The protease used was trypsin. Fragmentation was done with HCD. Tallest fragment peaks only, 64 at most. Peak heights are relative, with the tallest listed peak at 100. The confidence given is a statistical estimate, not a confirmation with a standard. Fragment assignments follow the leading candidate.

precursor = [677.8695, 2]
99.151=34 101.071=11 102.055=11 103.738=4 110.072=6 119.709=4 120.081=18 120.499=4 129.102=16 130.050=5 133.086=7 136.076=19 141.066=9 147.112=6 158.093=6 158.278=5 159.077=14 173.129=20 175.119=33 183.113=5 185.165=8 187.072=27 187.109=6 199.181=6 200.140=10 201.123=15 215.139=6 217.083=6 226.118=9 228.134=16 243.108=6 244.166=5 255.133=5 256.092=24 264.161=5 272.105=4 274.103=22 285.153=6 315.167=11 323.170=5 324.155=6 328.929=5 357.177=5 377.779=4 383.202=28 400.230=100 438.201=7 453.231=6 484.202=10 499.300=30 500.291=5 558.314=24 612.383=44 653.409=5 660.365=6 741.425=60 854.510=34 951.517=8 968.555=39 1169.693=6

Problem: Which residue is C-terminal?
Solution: Arginine, i.e. R.

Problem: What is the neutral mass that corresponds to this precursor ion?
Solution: Applying (m/z − 1.00728) × 2 yields 1353.724 Da.

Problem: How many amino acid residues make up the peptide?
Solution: Length: 12 residues.

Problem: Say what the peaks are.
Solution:
ion	m/z
y1 +R	175.12
y3 +PQ	400.23
y4 +V	499.30
y5 +L	612.38
y6 +E	741.43
y7 +L	854.51
b2 +GE	187.07
y1-NH3	158.09
y3-NH3	383.20
b5-NH3	484.20
a2	159.08
internal-LS-CO	173.13
internal-LS-H2O	183.11
internal-NL-CO	200.14
internal-LS	201.12
internal-PQ	226.12
internal-NL	228.13
internal-NLS	315.17
internal-ENL	357.18
Q immonium	101.07
E immonium	102.06

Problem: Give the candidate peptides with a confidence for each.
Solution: GENLSLELVPQR
Reliability: near certain

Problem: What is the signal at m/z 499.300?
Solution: m/z 499.300 is assigned as y4, that is, the last 4 residues (VPQR), charge 1+.

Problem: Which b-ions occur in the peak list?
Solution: b2.

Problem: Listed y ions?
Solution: y1, y3, y4, y5, y6 and y7.

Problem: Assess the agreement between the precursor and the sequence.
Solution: m/z (calc) = 677.8699; error = -0.6 ppm.